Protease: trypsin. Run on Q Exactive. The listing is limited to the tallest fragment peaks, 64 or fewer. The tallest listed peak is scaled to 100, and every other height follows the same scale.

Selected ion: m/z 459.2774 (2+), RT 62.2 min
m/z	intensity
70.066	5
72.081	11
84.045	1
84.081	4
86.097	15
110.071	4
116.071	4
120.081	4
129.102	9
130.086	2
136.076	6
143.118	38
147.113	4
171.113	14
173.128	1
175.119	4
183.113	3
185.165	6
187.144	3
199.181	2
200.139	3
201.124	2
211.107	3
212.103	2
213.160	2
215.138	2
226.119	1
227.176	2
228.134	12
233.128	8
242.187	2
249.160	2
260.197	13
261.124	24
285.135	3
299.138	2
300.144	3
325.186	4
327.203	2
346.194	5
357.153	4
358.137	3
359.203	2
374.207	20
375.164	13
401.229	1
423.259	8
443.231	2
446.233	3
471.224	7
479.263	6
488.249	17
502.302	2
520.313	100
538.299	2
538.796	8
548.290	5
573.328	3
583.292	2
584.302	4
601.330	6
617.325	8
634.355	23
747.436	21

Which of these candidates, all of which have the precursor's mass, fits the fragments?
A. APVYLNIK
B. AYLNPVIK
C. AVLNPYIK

AVLNPYIK, option C.

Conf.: almost certain
Peak labels: imm(P) (70.07), imm(V) (72.08), imm(K-17) (84.08), imm(L/I) (86.10), y1-18 (129.10), y1-17 (130.09), imm(Y) (136.08), a2 (143.12), y1 (147.11), b2 (171.11), int VL-28 (185.17), int LN-28 (200.14), int NP (212.10), int VL (213.16), int LN (228.13), int PY-28 (233.13), y2-18 (242.19), y2 (260.20), int PY (261.12), int LNP (325.19), int VLN (327.20), int PYI (374.21), int NPY (375.16), y3 (423.26), int LNPY (488.25), y4-18 (502.30), y4 (520.31), y5-17 (617.33), y5 (634.36), y6 (747.44)